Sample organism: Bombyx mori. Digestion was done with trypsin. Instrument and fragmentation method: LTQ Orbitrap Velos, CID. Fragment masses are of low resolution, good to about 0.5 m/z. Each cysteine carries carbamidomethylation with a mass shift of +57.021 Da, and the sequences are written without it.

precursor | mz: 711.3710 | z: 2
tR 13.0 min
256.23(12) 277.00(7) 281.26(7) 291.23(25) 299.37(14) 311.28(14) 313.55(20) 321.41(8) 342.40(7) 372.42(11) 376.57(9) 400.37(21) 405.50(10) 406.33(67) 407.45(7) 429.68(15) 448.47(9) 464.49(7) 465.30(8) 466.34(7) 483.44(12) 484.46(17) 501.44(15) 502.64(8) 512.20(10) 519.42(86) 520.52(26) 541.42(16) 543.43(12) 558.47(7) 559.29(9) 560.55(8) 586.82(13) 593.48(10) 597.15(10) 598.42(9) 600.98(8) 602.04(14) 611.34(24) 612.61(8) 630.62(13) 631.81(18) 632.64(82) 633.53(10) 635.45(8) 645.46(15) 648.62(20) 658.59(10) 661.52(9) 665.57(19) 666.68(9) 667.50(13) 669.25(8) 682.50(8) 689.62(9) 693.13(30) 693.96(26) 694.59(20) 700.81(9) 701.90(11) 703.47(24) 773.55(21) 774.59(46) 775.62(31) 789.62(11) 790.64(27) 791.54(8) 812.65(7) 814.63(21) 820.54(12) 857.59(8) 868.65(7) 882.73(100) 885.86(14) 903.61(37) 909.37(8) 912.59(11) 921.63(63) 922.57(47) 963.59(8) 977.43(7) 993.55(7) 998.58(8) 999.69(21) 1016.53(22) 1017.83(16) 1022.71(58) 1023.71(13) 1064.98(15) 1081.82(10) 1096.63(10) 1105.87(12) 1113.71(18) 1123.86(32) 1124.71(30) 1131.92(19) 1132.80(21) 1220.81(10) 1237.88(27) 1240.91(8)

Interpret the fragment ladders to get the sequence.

For precursor m/z 711.3710 and charge 2+: neutral mass 1420.727 Da.

We read the y series from the C-terminus, starting from water plus a proton (19.018):
y ion 291.23: +272.21 = residues left unassigned
y ion 406.33: +115.10 = D
y ion 519.42: +113.09 = L/I
y ion 632.64: +113.22 = L/I
y ion 703.47: +70.83 = A
y ion 774.59: +71.12 = A
y ion 921.63: +147.04 = a gap consistent with F, or M(+15.99)
y ion 1022.71: +101.08 = T
y ion 1123.86: +101.15 = T
y ion 1237.88: +114.02 = N
Last y ion to whole peptide (MH+): 183.85 = tentatively A + L/I, or P + S, order unknown

b series | from N-terminus | start H+ (1.007):
b ion 299.37: +298.36 = residues left unassigned
b ion 400.37: +101.00 = T
b ion 501.44: +101.07 = T
b ion 648.62: +147.18 = a gap consistent with F, or M(+15.99)
b ion 790.64: +142.02 = a gap consistent with A + A
b ion 903.61: +112.97 = L/I
b ion 1016.53: +112.92 = L/I

That gives <183.85>NTT<147.18>AALLD<272.21>; these steps do not settle the rest. Each L may be isoleucine.

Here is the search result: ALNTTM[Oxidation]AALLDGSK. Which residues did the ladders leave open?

AL accounts for the 183.85 gap (calc. 184.121).
M[Oxidation] accounts for the 147.18 gap (calc. 147.035).
GSK accounts for the 272.21 gap (calc. 272.148).
The peptide's calculated mass is 1420.723 Da.

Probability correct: 0.99
Interpreted peaks: 281.26 is b3-H2O | 291.23 is y3 | 299.37 is b3 | 372.42 is a4 | 400.37 is b4 | 406.33 is y4 | 407.45 is y4 M+1 | 483.44 is b5-H2O | 484.46 is b5-NH3 | 501.44 is b5 | 519.42 is y5 | 520.52 is y5 M+1 | 632.64 is y6 | 633.53 is y6 M+1 | 648.62 is b6 | 703.47 is y7 | 773.55 is b8-NH3 | 774.59 is y8 | 790.64 is b8 | 791.54 is b8 M+1 | 903.61 is b9 | 921.63 is y9 | 922.57 is y9 M+1 | 998.58 is b10-H2O | 999.69 is b10-NH3 | 1016.53 is b10 | 1022.71 is y10 | 1023.71 is y10 M+1 | 1113.71 is b11-H2O | 1123.86 is y11 | 1237.88 is y12